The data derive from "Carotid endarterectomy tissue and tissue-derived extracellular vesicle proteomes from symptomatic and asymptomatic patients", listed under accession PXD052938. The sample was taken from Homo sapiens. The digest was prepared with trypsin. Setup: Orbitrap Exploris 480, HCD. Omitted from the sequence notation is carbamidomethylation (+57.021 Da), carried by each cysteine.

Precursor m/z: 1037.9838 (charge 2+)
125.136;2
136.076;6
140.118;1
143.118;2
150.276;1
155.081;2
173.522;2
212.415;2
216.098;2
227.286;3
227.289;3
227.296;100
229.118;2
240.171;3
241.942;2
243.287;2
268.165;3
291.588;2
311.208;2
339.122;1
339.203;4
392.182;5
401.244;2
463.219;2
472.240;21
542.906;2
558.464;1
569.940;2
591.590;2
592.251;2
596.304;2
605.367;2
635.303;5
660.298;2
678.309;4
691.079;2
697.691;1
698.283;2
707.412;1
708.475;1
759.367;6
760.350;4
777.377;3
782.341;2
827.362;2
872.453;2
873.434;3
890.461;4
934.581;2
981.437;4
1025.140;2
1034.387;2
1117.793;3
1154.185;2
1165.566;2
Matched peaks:
mz,ion
472.240,y5
635.303,y6 +Y
782.341,y7 +M[Oxidation]
229.118,b2 +DL
392.182,b3 +Y
463.219,b4 +A
678.309,b6 +NT
777.377,b7 +V
890.461,b8 +L
660.298,b6-H2O
759.367,b7-H2O
760.350,b7-NH3
872.453,b8-H2O
873.434,b8-NH3
216.098,internal-GGT
268.165,internal-PGI
339.203,internal-PGIA
136.076,imm. Y
Potential peptides:
#1 DLYANTVLSGGTTM[Oxidation]YPGIAD (confidence 90%)
PTMs: oxidation on M14 | Elemental formula: C90H139N21O33S | Calculated monoisotopic mass: 2073.9565 Da | Error: -1.7 ppm | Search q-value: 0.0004 | Precursor neutral mass: 2073.953 Da | Peptide ends: one end was not made by the enzyme